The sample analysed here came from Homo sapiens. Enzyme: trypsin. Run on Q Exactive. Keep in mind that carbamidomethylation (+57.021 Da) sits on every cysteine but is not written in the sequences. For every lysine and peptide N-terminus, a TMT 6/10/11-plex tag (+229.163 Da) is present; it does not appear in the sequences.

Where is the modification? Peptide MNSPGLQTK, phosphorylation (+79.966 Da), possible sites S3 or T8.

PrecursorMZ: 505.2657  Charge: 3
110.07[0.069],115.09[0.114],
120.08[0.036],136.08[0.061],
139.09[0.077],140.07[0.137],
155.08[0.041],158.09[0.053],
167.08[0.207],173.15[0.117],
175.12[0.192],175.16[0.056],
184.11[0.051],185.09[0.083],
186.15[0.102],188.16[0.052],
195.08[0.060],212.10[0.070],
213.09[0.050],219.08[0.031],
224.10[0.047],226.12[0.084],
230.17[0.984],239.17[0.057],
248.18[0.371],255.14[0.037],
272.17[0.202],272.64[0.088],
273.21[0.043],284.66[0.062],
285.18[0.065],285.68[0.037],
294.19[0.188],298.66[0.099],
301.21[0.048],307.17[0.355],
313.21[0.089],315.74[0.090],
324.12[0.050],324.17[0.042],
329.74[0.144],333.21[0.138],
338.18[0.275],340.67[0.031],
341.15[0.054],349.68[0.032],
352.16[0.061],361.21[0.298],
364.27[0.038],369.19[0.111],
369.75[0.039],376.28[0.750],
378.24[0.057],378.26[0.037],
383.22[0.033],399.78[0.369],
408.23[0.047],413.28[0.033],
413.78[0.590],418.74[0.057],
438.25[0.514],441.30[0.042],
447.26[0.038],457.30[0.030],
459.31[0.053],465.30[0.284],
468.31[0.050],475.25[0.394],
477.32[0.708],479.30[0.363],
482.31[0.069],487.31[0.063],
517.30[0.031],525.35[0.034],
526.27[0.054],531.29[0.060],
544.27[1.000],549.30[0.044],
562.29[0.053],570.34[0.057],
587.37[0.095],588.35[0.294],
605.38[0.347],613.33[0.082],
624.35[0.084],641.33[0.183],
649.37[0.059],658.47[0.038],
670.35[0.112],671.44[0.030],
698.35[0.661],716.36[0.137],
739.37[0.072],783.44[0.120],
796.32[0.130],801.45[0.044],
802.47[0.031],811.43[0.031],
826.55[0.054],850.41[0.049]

The peptide is MNS[+79.9663]PGLQTK, with the modification on S3. ion(s): y2 at 477.32, y3 at 605.38 and b5 at 796.32 | fits: S3 | does not fit: T8.

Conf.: confident, 99%
Assignments: 230.17 -> tag ion, 239.17 -> y2++, 294.19 -> y3-H2O++, 333.21 -> a1, 361.21 -> b1, 376.28 -> y1, 447.26 -> a2, 459.31 -> y2-H2O, 475.25 -> b2, 477.32 -> y2, 544.27 -> b3-H3PO4, 587.37 -> y3-H2O, 588.35 -> y3-NH3, 605.38 -> y3, 641.33 -> b4-H3PO4, 698.35 -> b5-H3PO4, 796.32 -> b5, 811.43 -> b6-H3PO4